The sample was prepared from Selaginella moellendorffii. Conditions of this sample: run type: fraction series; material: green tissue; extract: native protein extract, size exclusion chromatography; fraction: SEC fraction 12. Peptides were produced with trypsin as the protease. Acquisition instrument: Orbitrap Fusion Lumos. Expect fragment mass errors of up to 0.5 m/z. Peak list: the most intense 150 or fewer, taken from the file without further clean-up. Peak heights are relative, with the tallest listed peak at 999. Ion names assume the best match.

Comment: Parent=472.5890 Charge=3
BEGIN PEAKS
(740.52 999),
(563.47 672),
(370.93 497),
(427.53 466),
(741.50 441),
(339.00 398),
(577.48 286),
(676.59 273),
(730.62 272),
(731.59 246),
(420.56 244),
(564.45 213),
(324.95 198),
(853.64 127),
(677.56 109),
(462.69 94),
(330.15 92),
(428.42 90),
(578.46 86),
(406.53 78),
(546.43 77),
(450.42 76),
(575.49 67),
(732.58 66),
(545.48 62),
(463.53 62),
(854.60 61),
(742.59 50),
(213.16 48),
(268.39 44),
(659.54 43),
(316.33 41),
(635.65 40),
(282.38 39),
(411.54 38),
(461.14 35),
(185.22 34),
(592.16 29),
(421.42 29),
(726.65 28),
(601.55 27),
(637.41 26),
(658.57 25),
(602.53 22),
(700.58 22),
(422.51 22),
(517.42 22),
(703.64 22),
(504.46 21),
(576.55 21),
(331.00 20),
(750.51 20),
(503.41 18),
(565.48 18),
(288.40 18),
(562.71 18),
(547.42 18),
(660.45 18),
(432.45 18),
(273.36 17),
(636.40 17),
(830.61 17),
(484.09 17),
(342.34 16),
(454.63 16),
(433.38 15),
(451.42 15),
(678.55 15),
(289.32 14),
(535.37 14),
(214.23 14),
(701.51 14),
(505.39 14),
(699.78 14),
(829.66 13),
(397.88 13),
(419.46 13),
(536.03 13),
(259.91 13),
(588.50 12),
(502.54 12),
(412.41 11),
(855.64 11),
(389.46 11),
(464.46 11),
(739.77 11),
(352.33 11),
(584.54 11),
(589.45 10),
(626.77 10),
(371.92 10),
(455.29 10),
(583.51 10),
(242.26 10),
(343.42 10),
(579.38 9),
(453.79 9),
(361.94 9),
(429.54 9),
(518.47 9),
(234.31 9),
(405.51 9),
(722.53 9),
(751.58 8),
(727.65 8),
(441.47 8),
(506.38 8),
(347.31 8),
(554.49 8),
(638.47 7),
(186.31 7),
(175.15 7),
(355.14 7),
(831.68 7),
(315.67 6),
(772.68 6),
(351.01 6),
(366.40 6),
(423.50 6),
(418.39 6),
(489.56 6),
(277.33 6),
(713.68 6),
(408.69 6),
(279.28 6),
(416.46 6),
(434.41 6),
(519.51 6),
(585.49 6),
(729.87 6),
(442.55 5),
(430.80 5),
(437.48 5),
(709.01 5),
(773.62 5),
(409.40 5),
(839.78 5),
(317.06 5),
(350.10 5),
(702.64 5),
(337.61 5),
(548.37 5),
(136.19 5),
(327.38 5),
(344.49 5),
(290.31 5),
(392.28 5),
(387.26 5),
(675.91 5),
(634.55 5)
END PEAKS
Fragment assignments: [(740.52, "y(6)"), (563.47, "b(5)"), (370.93, "y(6)^2"), (427.53, "y(7)^2"), (741.50, "y(6) M+1"), (339.00, "b(6)^2"), (577.48, "y(5)"), (676.59, "b(6)"), (420.56, "b(7)^2"), (564.45, "b(5) M+1"), (853.64, "y(7)"), (677.56, "b(6) M+1"), (330.15, "b(6)-18^2"), (578.46, "y(5) M+1"), (546.43, "b(5)-17"), (450.42, "b(4)"), (545.48, "b(5)-18"), (854.60, "y(7) M+1"), (659.54, "b(6)-17"), (282.38, "b(5)^2"), (592.16, "b(10)^2"), (658.57, "b(6)-18"), (547.42, "b(5)-17 M+1"), (660.45, "b(6)-17 M+1"), (451.42, "b(4) M+1")]
Possible identities:
* QHALIIYDDLSK [0.99]
Modifications: none; Chemical formula: C64H102N16O20; Precursor mass error: -0.3 ppm; Intensity explained: 67%; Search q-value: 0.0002; Source protein: ATP synthase subunit alpha (atpA, C7B2E9); Protein positions: 255-266; Species: Selaginella moellendorffii